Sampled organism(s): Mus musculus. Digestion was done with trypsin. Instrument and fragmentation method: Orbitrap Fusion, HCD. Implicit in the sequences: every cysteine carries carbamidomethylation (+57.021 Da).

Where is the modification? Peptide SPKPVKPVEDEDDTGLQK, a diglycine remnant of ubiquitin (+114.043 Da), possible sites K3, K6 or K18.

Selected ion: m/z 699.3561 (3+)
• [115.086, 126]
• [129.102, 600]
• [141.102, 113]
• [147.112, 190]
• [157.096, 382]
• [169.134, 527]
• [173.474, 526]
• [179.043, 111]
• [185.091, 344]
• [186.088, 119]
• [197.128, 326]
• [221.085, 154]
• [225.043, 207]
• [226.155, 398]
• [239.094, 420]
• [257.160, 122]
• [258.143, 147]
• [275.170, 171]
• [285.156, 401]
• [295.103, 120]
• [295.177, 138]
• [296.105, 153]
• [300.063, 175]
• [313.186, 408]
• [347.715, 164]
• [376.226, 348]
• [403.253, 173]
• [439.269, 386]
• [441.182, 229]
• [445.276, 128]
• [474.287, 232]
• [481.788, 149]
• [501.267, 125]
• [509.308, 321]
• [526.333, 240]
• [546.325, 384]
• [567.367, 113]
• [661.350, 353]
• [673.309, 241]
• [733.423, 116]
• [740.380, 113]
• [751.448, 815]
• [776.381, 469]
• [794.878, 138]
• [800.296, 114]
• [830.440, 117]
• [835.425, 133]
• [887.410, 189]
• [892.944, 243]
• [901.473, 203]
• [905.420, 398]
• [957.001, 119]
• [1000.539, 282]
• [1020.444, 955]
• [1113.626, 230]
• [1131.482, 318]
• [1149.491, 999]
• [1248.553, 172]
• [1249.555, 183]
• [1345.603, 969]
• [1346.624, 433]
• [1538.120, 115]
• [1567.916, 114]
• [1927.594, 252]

Site assignment: K6 (SPKPVK(gg)PVEDEDDTGLQK). The modification must be on K6, not on K3, to fit b(3) at 313.186 and b(5) at 509.308. Modification at K6 explains y(9) at 1020.444, y(10) at 1149.491 and y(12) at 1345.603; modification at K18 does not.

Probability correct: 0.99
Fragment matches:
129.102 y(1)-H2O
147.112 y(1)
157.096 b(3)++
169.134 internal PV-CO
185.091 b(2)
197.128 internal PV
226.155 internal PK
257.160 y(2)-H2O
258.143 y(2)-NH3
275.170 y(2)
295.177 b(3)-H2O
313.186 b(3)
376.226 b(6)++
439.269 internal PVK(gg)
445.276 y(4)
474.287 b(8)++
509.308 b(5)
546.325 y(5)
661.350 y(6)
673.309 y(12)++
733.423 b(6)-H2O
751.448 b(6)
776.381 y(7)
887.410 y(8)-H2O
905.420 y(8)
1020.444 y(9)
1131.482 y(10)-H2O
1149.491 y(10)
1248.553 y(11)
1249.555 y(11) iso1
1345.603 y(12)